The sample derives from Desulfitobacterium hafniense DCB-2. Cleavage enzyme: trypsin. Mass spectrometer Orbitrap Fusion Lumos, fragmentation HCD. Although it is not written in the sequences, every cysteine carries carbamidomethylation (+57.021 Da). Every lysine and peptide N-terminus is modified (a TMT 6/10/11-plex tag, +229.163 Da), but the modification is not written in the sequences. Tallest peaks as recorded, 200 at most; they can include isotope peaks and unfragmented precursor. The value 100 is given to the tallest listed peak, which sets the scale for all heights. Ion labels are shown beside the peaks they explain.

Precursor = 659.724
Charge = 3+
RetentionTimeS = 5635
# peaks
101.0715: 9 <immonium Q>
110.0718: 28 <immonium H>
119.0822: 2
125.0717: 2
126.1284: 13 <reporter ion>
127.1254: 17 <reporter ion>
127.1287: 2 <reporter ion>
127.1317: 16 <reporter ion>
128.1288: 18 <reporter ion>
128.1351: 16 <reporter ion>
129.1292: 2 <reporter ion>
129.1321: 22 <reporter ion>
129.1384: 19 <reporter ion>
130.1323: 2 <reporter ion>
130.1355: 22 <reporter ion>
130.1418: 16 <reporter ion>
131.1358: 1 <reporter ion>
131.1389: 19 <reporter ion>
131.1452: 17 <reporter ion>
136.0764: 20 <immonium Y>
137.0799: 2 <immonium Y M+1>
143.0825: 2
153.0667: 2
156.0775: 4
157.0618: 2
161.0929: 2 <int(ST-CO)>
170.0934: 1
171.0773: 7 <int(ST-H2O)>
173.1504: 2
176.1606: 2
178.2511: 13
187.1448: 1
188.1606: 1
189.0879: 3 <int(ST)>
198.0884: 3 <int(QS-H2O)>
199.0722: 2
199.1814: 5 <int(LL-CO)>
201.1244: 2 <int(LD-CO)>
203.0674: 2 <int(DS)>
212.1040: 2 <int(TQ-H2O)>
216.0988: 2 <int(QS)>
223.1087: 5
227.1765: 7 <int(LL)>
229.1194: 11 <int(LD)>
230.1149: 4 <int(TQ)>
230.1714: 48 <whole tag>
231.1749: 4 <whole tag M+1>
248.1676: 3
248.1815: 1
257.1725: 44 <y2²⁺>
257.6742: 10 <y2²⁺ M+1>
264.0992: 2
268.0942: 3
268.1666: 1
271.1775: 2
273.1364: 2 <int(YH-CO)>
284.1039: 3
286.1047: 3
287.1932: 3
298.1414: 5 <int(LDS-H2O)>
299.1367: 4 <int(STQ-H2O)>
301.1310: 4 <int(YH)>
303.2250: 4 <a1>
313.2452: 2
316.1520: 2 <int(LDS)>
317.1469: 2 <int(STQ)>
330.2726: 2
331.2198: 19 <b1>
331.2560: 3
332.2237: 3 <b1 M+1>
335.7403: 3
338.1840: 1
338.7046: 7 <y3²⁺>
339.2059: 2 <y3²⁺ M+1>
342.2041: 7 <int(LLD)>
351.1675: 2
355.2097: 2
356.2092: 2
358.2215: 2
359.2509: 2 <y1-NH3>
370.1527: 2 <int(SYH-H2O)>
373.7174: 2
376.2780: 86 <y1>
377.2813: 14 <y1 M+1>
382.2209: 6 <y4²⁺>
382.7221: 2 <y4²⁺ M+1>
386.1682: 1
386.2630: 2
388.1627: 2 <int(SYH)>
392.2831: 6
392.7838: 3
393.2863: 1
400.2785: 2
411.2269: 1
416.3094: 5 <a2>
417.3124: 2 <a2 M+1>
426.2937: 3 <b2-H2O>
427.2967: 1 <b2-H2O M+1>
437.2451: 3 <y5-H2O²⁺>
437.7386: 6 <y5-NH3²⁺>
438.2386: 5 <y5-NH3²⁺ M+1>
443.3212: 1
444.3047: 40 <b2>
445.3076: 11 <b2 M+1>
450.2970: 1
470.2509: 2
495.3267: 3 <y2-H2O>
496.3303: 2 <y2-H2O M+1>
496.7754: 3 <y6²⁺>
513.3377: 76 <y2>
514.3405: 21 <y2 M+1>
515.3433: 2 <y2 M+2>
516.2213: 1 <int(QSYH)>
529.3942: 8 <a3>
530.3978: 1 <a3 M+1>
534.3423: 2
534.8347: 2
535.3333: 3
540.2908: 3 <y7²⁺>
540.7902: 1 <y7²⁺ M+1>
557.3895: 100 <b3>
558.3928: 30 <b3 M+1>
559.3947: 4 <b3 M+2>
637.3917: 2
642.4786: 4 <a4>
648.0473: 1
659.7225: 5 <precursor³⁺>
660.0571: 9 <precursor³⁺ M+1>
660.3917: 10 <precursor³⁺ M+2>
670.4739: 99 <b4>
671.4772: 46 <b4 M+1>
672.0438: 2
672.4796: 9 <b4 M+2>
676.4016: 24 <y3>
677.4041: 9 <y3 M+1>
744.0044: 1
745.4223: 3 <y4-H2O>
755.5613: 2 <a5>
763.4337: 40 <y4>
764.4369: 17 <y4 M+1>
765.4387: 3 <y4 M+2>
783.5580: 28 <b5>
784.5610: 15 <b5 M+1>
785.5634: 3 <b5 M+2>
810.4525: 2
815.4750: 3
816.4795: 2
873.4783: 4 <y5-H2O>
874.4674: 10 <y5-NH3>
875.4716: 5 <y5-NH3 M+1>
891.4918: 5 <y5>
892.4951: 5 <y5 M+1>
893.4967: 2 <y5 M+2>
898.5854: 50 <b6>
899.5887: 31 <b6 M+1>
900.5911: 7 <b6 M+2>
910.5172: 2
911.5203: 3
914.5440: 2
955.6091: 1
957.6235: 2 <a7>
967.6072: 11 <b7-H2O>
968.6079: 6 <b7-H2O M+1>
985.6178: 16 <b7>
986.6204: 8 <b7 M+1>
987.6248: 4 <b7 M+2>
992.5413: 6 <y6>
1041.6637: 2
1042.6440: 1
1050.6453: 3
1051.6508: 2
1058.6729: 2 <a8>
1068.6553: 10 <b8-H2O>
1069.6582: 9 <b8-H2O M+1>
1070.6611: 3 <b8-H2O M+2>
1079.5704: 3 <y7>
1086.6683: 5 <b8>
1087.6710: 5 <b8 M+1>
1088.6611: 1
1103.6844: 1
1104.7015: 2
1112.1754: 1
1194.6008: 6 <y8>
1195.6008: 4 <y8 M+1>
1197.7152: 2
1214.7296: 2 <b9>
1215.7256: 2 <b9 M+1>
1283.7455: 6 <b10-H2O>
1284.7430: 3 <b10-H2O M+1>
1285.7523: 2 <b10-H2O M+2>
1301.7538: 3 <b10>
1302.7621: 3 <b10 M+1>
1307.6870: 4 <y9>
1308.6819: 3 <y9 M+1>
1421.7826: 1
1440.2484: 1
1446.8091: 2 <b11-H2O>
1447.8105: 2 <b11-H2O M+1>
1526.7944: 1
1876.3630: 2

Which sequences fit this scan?
TLLLLDSTQSYHK, 0.99

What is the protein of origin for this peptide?
Arsenite-activated ATPase ArsA (Dhaf_1189, B8G132), residues 451 to 463.

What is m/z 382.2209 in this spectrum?
Peak m/z 382.2209 -> y4²⁺: the last 4 residues (SYHK), charge 2+.

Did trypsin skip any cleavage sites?
Zero.